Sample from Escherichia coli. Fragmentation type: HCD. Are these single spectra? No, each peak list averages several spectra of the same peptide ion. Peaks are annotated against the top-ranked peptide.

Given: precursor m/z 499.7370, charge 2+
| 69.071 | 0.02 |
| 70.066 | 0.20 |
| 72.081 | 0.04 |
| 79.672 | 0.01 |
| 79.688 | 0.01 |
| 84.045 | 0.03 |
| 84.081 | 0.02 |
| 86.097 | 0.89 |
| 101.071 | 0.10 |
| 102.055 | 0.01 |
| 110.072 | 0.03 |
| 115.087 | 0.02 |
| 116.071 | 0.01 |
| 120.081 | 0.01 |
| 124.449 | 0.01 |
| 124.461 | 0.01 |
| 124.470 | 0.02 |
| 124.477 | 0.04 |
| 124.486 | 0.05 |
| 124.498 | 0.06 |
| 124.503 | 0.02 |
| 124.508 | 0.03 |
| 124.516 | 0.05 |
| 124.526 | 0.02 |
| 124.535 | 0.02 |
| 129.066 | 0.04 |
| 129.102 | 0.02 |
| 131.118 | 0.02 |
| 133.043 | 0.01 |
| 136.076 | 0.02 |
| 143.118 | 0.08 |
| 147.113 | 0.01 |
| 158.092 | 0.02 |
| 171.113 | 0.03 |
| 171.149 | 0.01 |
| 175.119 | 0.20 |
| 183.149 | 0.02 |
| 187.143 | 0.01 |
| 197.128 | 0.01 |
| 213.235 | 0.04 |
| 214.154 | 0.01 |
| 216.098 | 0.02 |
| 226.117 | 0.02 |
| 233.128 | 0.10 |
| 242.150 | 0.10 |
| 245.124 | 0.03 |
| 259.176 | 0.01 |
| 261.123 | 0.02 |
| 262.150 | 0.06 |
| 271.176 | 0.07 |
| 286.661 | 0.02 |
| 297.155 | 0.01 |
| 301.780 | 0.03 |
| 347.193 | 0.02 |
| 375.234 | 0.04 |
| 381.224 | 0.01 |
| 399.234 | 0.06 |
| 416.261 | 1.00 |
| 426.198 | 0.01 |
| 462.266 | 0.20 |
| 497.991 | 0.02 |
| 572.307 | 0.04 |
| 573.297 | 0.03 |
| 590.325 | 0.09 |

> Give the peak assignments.
86.097: immonium L/I | 175.119: y1 | 462.266: y4 | 101.071: a2 | 242.150: b3 | 590.325: y5 | 143.118: int GL-CO | 262.150: y2 | 375.234: y3 | 129.066: b2 | 84.045: immonium Q-NH3 | 171.113: int GL | 573.297: y5-NH3 | 245.124: y2-NH3 | 158.092: y1-NH3 | 216.098: int QS | 286.661: y5-H2O++ | 214.154: a3

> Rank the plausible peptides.
AGLS(ph)QSLSR (0.99)

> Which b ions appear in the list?
b2 and b3.